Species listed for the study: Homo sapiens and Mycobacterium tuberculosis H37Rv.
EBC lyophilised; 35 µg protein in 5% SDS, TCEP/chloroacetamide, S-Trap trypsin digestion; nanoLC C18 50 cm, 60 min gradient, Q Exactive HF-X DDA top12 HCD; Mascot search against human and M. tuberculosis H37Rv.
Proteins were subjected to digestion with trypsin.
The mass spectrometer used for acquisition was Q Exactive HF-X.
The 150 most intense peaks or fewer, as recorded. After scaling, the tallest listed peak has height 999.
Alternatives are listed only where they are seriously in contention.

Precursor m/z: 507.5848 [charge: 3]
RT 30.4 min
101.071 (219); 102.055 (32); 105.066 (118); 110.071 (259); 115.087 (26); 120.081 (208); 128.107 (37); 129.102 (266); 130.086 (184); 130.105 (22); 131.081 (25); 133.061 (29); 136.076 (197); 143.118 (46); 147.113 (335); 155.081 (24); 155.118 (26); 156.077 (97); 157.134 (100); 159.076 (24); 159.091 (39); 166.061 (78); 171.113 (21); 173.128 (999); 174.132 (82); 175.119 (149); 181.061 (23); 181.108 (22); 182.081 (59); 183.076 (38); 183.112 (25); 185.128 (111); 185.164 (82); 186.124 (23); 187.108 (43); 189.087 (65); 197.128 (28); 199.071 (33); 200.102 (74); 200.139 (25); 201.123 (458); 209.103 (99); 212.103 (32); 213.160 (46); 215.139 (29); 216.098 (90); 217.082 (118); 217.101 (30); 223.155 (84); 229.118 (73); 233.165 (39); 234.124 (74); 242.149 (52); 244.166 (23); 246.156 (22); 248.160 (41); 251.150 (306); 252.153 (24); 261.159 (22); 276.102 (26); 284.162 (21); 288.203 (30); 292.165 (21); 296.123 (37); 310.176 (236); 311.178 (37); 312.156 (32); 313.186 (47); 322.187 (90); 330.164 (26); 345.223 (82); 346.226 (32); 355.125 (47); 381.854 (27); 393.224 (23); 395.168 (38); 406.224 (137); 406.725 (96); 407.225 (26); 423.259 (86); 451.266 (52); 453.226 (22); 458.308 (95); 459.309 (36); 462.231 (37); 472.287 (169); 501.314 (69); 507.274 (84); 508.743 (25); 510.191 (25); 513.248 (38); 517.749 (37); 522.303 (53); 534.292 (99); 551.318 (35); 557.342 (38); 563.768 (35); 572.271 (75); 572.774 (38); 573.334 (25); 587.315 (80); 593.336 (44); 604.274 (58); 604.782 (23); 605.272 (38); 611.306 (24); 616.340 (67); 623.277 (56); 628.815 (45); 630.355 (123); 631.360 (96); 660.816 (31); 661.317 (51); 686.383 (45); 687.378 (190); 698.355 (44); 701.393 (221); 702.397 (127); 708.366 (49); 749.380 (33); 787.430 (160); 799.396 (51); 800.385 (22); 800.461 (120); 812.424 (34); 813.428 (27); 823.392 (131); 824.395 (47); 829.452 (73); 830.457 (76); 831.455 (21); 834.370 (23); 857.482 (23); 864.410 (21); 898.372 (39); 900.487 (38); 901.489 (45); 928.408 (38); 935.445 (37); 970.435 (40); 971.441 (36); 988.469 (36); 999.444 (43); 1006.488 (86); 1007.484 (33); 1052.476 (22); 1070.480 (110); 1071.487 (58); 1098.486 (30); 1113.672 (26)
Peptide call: SLLHAADDM[Oxidation]QLYK (confident, 99%)
Modifications: oxidation on M9; Elemental formula: C66H105N17O22S; Share of listed intensity explained: 44%; Source protein: Glutamine synthetase (glnA1, P9WN39); Species: Mycobacterium tuberculosis
Ion assignments: 101.071 (imm Q); 110.071 (imm H); 129.102 (y1-H2O); 130.086 (y1-NH3); 130.105 (y1-H2O+i); 136.076 (imm Y); 147.113 (y1); 173.128 (a2); 174.132 (a2+i); 183.112 (b2-H2O); 201.123 (b2); 292.165 (y2-H2O); 310.176 (y2); 311.178 (y2+i); 322.187 (internal LHA); 393.224 (internal LHAA); 395.168 (internal HAAD); 423.259 (y3); 451.266 (b4); 522.303 (b5); 534.292 (y4-NH3); 551.318 (y4); 572.271 (y10-CH4SO^2); 572.774 (y10-CH4SO^2+i); 593.336 (b6); 604.274 (y10^2); 628.815 (y11-CH4SO^2); 660.816 (y11^2); 698.355 (y5); 708.366 (b7); 749.380 (y6-CH4SO); 823.392 (b8); 824.395 (b8+i); 864.410 (y7-CH4SO); 928.408 (y7); 935.445 (y8-CH4SO); 970.435 (b9); 971.441 (b9+i); 999.444 (y8); 1006.488 (y9-CH4SO); 1007.484 (y9-CH4SO+i); 1052.476 (y9-H2O); 1070.480 (y9); 1071.487 (y9+i); 1098.486 (b10)